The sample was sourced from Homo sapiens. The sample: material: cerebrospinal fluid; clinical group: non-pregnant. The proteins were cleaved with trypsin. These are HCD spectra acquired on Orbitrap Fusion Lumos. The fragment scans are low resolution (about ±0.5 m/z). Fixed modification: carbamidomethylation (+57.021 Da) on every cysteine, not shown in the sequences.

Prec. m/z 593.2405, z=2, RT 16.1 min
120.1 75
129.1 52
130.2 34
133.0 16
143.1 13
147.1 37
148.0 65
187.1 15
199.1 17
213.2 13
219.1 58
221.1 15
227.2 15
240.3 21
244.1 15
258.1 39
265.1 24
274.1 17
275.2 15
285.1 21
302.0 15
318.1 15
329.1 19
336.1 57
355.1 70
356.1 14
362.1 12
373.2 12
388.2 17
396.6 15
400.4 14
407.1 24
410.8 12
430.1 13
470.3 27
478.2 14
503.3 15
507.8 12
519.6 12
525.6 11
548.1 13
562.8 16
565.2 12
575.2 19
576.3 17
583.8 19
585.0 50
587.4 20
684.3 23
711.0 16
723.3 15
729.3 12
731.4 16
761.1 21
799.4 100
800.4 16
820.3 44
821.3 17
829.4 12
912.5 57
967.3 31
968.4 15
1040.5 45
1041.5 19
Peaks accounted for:
m/z 148.0: y(1) +E
m/z 219.1: y(2) +A
m/z 187.1: b(2) +AD
m/z 302.0: b(3) +D
m/z 430.1: b(4) +K
m/z 820.3: b(7) +ETC
m/z 967.3: b(8) +F
m/z 274.1: a(3)
m/z 585.0: prec-NH3²⁺
m/z 120.1: Imm-F
m/z 821.3: b(7) M+1
m/z 968.4: b(8) M+1
Suggested sequence: ADDKETCFAE
P(correct): 0.99
Molecular formula: C48H72N12O21S; Precursor mass error: +0.7 ppm; Explained intensity: 26%; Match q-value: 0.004; Observed mass: 1184.466 Da